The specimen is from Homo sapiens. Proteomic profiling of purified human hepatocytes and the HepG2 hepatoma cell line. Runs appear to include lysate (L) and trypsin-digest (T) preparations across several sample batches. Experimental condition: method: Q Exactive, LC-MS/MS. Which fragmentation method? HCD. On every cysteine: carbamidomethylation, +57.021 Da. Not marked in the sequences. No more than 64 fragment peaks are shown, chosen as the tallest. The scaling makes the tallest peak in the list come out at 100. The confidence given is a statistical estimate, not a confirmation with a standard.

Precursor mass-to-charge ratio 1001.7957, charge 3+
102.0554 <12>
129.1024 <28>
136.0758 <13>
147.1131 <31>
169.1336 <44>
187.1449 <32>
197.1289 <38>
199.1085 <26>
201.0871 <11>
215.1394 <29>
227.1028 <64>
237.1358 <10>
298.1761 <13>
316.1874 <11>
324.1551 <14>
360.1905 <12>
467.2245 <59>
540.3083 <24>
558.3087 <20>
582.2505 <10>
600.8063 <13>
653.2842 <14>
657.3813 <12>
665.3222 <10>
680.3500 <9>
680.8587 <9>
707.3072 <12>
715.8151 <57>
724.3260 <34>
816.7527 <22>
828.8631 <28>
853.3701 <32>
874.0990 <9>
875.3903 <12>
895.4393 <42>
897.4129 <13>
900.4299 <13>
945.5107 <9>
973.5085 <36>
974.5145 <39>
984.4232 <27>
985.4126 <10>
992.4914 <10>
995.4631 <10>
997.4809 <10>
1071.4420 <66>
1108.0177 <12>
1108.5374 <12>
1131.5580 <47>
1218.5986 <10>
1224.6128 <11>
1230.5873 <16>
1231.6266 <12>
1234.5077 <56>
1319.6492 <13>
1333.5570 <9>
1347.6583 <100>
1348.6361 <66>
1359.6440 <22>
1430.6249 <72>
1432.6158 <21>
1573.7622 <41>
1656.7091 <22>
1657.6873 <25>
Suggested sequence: AELSYRGPVSGTEPEPVYSMEAADYRE (secure, 99%)
PTMs: none
Theoretical neutral mass: 3002.3604 Da
Precursor error: +1.6 ppm
Intensity explained: 59%
Cleavages seen: 13 of 26
Taxon: Homo sapiens
Measured neutral mass: 3002.365 Da
Order not fixed by the main ion series: A1-E2, L3-V9, S10-T12, P14-E15, S19-M20, Y25-E27
Peak labels: 102.0554 = imm. E | 136.0758 = imm. Y | 169.1336 = internal PV-CO | 197.1289 = internal PV | 199.1085 = internal EP-CO | 201.0871 = b2+ | 227.1028 = internal EP | 324.1551 = internal PEP | 360.1905 = internal PVY | 467.2245 = y3+ | 582.2505 = y4+ | 600.8063 = b12-H2O++ | 653.2842 = y5+ | 665.3222 = b13-H2O++ | 707.3072 = y6-NH3+ | 715.8151 = y12++ | 724.3260 = y6+ | 828.8631 = y14++ | 853.3701 = y7+ | 945.5107 = a9+ | 973.5085 = b9+ | 974.5145 = b9+ iso1 | 1071.4420 = y9+ | 1218.5986 = b12+ | 1234.5077 = y10+ | 1333.5570 = y11+ | 1347.6583 = b13+ | 1430.6249 = y12+ | 1573.7622 = b15+ | 1656.7091 = y14+